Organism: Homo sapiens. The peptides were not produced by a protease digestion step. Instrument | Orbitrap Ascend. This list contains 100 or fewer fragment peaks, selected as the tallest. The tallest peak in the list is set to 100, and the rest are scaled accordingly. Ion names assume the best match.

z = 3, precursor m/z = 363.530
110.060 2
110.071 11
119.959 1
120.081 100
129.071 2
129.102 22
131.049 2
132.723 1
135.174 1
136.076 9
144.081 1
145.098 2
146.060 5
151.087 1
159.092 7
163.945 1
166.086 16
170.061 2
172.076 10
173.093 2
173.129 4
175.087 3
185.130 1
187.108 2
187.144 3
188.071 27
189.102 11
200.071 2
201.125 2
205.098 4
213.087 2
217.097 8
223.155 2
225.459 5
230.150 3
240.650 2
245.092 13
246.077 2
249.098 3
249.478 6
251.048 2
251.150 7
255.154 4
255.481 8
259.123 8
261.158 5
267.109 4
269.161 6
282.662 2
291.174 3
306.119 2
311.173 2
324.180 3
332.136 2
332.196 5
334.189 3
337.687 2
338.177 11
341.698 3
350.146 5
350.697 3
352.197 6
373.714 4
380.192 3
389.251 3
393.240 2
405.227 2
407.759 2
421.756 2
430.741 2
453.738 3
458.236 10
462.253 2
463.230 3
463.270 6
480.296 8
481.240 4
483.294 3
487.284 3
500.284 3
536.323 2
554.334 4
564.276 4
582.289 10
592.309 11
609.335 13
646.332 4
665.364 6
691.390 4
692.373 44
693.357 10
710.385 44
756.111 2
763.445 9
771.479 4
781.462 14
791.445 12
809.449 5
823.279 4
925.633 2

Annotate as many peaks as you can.
166.086  y1 +F
230.150  b2 +KT
480.296  b4 +LH
240.650  b4(2+)
609.335  b5 +E
710.385  b6 +T
809.449  b7 +V
405.227  b7(2+)
462.253  b8(2+) +N
463.270  b4-NH3
592.309  b5-NH3
692.373  b6-H2O
693.357  b6-NH3
791.445  b7-H2O
453.738  b8-NH3(2+)
781.462  a7
173.129  int(TV-CO)
201.125  int(TV)
223.155  int(LH-CO)
249.098  int(HE-H2O)
251.150  int(LH)
267.109  int(HE)
334.189  int(TLH-H2O)
352.197  int(TLH)
380.192  int(LHE)
481.240  int(TLHE)
110.071  imm(H)
120.081  imm(F)

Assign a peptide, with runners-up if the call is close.
KTLHETVNF
Confidence: 0.99